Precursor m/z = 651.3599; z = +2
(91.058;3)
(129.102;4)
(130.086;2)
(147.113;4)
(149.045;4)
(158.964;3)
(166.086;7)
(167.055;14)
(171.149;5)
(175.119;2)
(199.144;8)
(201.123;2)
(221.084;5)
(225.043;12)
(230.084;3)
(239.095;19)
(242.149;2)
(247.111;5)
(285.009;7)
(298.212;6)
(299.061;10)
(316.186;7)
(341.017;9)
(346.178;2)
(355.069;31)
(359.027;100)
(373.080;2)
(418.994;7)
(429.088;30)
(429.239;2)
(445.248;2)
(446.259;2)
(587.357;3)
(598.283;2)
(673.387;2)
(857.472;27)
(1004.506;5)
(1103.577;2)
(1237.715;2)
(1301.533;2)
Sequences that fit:
* VVVM(ox)PSGAVGEIK [0.99]
Formula: C57H100N14O18S
Calculated monoisotopic mass: 1300.7061 Da
Intensity explained: 19%
Protein: Elongation factor 1-alpha (ef1a, A0A060HQ54)
Location: 266-278
Taxon: Nitrososphaera viennensis
Neutral mass: 1300.705 Da
Order taken from the database: P5-S6, G7-V9, G10-I12
Labelled peaks:
(91.058;3) n/a
(129.102;4) y1-H2O
(130.086;2) y1-NH3
(147.113;4) y1
(149.045;4) n/a
(158.964;3) n/a
(166.086;7) n/a
(167.055;14) n/a
(171.149;5) a2
(175.119;2) n/a
(199.144;8) b2
(201.123;2) n/a
(221.084;5) n/a
(225.043;12) n/a
(230.084;3) n/a
(239.095;19) n/a
(242.149;2) n/a
(247.111;5) n/a
(285.009;7) n/a
(298.212;6) b3
(299.061;10) n/a
(316.186;7) n/a
(341.017;9) n/a
(346.178;2) n/a
(355.069;31) n/a
(359.027;100) n/a
(373.080;2) n/a
(418.994;7) n/a
(429.088;30) n/a
(429.239;2) y9^2+
(445.248;2) b4
(446.259;2) y4
(587.357;3) n/a
(598.283;2) n/a
(673.387;2) y7
(857.472;27) y9
(1004.506;5) y10
(1103.577;2) y11
(1237.715;2) n/a
(1301.533;2) n/a

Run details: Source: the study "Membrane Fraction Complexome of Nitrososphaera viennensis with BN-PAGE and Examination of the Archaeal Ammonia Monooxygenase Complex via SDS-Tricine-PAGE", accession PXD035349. The sample was taken from Nitrososphaera viennensis EN76. Proteins were proteolysed with trypsin. Measurements were performed with Q Exactive HF as the instrument. Note that fragments of known charge are reported as if singly charged.